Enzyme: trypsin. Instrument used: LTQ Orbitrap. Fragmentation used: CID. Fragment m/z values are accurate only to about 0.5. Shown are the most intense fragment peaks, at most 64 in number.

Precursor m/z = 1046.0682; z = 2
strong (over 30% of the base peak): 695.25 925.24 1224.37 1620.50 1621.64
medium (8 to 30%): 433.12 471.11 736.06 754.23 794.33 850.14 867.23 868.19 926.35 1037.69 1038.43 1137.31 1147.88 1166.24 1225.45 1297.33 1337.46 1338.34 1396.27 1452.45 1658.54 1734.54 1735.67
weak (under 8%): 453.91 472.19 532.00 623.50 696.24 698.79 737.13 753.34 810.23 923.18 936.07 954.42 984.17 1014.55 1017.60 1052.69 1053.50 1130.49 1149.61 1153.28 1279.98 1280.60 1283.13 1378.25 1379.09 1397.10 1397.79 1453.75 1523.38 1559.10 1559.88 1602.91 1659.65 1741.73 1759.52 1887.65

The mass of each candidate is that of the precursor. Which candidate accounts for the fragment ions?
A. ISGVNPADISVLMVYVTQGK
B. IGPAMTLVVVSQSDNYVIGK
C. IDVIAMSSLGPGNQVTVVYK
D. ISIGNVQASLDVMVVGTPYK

A
The b and y ion matches total 25 for A, 2 for B, 0 for C and 1 for D.

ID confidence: high, 99%
Ion assignments:
| m/z | ion |
|---|---|
| 433.12 | y4+ |
| 453.91 | b5-NH3+ |
| 471.11 | b5+ |
| 472.19 | b5+ isotope |
| 532.00 | y5+ |
| 695.25 | y6+ |
| 696.24 | y6+ isotope |
| 736.06 | b8-H2O+ |
| 754.23 | b8+ |
| 794.33 | y7+ |
| 850.14 | b9-NH3+ |
| 867.23 | b9+ |
| 868.19 | b9+ isotope |
| 925.24 | y8+ |
| 926.35 | y8+ isotope |
| 936.07 | b10-H2O+ |
| 954.42 | b10+ |
| 1037.69 | precursor-NH3++ |
| 1038.43 | y9+ |
| 1137.31 | y10+ |
| 1166.24 | b12+ |
| 1224.37 | y11+ |
| 1225.45 | y11+ isotope |
| 1297.33 | b13+ |
| 1337.46 | y12+ |
| 1338.34 | y12+ isotope |
| 1396.27 | b14+ |
| 1397.10 | b14+ isotope |
| 1452.45 | y13+ |
| 1523.38 | y14+ |
| 1620.50 | y15+ |
| 1621.64 | y15+ isotope |
| 1658.54 | b16+ |
| 1659.65 | b16+ isotope |
| 1734.54 | y16+ |
| 1735.67 | y16+ isotope |
| 1741.73 | b17-H2O+ |
| 1759.52 | b17+ |
| 1887.65 | b18+ |